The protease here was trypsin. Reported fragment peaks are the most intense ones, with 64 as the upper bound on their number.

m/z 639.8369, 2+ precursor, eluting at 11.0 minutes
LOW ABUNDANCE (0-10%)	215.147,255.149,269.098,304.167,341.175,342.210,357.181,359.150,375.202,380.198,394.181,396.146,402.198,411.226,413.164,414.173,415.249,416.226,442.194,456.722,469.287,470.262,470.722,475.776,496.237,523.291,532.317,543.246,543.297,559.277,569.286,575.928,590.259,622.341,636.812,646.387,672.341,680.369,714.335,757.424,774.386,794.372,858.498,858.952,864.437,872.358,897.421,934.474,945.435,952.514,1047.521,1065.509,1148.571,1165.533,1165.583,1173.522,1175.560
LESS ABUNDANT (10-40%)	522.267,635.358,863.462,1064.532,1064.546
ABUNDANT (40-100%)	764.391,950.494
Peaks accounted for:
304.17 → y2 +ER
375.20 → y3 +A
522.27 → y4 +F
635.36 → y5 +L
764.39 → y6 +E
863.46 → y7 +V
950.49 → y8 +S
1064.53 → y9 +N
1165.58 → y10 +T
357.18 → y3-H2O
1047.52 → y9-NH3
1148.57 → y10-NH3
402.20 → TNSV internal
ID: LTNSVELFAER
Confidence: 99%
Runners-up: none found
Chemical formula: C56H91N15O19 | Mass error: -1.8 ppm | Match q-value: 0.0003 | From protein: 40S ribosomal protein S3 (PBK173_000390300, A0A113SLF1) | Species: Plasmodium berghei | Precursor neutral mass: 1277.659 Da